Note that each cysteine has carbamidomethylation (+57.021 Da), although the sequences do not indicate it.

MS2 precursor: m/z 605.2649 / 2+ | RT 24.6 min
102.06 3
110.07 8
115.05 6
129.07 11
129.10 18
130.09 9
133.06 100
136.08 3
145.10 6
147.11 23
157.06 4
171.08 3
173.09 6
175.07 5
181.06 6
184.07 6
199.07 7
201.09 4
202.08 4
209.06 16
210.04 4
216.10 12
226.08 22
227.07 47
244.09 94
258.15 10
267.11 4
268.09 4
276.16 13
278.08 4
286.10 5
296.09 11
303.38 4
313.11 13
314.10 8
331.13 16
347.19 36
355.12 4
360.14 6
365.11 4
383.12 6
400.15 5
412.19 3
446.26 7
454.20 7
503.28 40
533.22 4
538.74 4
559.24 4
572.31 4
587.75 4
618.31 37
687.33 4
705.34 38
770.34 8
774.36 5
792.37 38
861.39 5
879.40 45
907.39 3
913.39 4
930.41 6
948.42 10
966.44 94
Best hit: DQSSSSN(deam)GVAEK
How sure: 0.99
Lower-ranked matches: none in contention
Modified residues: deamidation on N7; Molecular formula: C46H76N14O24; Monoisotopic mass: 1208.5157 Da; Precursor mass error: -0.4 ppm; Observed mass: 1208.515 Da; Order not shown by the fragments: D1-Q2
What each peak is:
102.06,imm. E
129.10,y(1)-H2O
130.09,y(1)-NH3
147.11,y(1)
157.06,int(SS-H2O)
173.09,int(AE-CO)
175.07,int(SS)
201.09,int(AE)
216.10,a(2)
226.08,b(2)-H2O
227.07,b(2)-NH3
244.09,b(2)
258.15,y(2)-H2O
276.16,y(2)
313.11,b(3)-H2O
314.10,b(3)-NH3
331.13,b(3)
347.19,y(3)
400.15,b(4)-H2O
446.26,y(4)
503.28,y(5)
538.74,y(11)-H2O^2
618.31,y(6)
687.33,y(7)-H2O
705.34,y(7)
774.36,y(8)-H2O
792.37,y(8)
861.39,y(9)-H2O
879.40,y(9)
948.42,y(10)-H2O
966.44,y(10)

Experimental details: enzyme=trypsin. The fragmentation method was HCD, and the measurements were made on Q Exactive.